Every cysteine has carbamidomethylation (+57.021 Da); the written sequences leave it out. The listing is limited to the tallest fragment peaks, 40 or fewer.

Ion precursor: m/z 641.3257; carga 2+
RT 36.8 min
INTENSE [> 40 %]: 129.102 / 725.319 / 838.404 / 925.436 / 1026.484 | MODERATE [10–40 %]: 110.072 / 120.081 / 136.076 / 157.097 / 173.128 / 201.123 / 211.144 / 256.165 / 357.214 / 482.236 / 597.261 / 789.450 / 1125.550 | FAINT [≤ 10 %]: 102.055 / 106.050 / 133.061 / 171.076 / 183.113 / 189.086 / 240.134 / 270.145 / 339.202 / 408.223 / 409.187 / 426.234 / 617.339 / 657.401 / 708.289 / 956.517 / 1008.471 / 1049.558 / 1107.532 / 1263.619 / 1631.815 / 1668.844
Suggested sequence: GVVTSIQDRYGS [99%]
Molecular formula: C54H88N16O20; Matched intensity: 82%; Bond coverage: 9 of 11; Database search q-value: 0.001; Protein: ADP-ribosylation factor GTPase-activating protein 3 (ARFGAP3, Q9NP61); Position in protein: 505-516; Organism: Homo sapiens; Neutral mass: 1280.637 Da; Order taken from the database: G1-V2, Y10-G11
Annotated peaks:
106.050 → y1+
482.236 → y4+
597.261 → y5+
725.319 → y6+
838.404 → y7+
925.436 → y8+
1026.484 → y9+
1125.550 → y10+
157.097 → b2+
256.165 → b3+
357.214 → b4+
956.517 → b9+
708.289 → y6-NH3+
1008.471 → y9-H2O+
1107.532 → y10-H2O+
339.202 → b4-H2O+
426.234 → b5-H2O+
129.102 → a2+
171.076 → internal-TS-H2O
173.128 → internal-VT-CO
183.113 → internal-VT-H2O
189.086 → internal-TS
201.123 → internal-VT
136.076 → imm(Y)

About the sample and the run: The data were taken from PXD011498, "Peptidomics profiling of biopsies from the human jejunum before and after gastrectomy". Sampled organism(s): Homo sapiens. The study asks whether the peptide hormone content of the human jejunum changes after total gastrectomy, which could explain the raised plasma GLP-1 and PYY seen after surgery. Jejunal biopsies taken at surgery were compared with endoscopic biopsies from the same site after surgery, using intact-peptide LC-MS/MS. Conditions of this sample: material: jejunum biopsy tissue; extract: peptides, guanidine HCl homogenate, acetonitrile precipitation, HLB solid phase extraction, reduced and alkylated. The peptides were measured without protease digestion. The peptides were measured on Q Exactive.